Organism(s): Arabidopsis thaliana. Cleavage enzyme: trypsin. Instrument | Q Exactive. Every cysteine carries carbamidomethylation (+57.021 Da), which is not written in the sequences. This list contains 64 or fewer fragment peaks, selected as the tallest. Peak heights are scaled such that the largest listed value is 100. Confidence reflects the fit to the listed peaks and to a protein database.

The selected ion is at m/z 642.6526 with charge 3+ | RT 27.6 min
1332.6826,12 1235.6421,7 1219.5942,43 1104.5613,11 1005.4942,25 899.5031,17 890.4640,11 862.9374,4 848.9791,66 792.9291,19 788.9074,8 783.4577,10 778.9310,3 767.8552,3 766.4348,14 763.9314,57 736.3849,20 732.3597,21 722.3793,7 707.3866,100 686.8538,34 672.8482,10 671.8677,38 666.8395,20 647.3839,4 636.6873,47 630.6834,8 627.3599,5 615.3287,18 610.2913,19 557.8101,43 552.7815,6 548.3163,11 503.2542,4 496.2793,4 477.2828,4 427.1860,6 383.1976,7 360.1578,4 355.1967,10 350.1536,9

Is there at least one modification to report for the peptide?
No modifications to list.

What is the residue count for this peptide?
17 residues.

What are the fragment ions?
* 350.15 = b3
* 360.16 = int MID
* 477.28 = y4
* 503.25 = y9²⁺
* 548.32 = y5
* 552.78 = y10²⁺
* 610.29 = y11²⁺
* 647.38 = y6
* 666.84 = y12²⁺
* 732.36 = y13²⁺
* 788.91 = y14²⁺
* 890.46 = y8
* 1005.49 = y9
* 1104.56 = y10
* 1219.59 = y11
* 1332.68 = y12

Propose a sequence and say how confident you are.
1. AMFLMIDVDENVAKSSR (near certain)

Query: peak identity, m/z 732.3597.
The signal at m/z 732.3597 is annotated y13²⁺: the last 13 residues (MIDVDENVAKSSR), charge 2+.

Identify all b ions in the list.
b3.

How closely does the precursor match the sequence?
Calculated m/z: 642.6535; error: -1.4 ppm.

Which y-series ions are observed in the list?
y4, y5, y6, y8, y9, y10, y11, y12, y13 and y14.